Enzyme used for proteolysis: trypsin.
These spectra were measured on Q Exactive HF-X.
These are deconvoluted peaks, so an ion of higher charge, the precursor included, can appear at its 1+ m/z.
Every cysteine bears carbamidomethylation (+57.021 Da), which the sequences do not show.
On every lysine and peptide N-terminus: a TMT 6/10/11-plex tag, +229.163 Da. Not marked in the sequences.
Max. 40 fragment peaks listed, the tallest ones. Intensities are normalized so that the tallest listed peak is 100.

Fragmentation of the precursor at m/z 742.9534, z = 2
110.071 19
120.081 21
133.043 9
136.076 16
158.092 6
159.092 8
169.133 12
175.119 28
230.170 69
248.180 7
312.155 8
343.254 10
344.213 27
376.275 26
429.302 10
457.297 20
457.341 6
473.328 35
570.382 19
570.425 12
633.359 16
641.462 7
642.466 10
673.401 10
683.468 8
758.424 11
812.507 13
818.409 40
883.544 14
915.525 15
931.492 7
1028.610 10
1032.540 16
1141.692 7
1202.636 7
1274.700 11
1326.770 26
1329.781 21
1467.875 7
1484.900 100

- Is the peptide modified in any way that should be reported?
  No, none.

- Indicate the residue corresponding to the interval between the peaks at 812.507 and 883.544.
  The gap is 71.037, which matches alanine (A), residue mass 71.037.

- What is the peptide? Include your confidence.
  1. NLIIEAVTNLR | almost certain

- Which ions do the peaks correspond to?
  175.119: y1, 673.401: y6, 915.525: y8, 1028.610: y9, 1141.692: y10, 344.213: b1, 457.297: b2, 570.382: b3, 683.468: b4, 812.507: b5, 883.544: b6, 158.092: y1-NH3, 429.302: a2, 1484.900: prec, 230.170: intact tag

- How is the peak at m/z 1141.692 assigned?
  The ion observed at m/z 1141.692 is y10. It represents the last 10 residues (LIIEAVTNLR), charge 1+.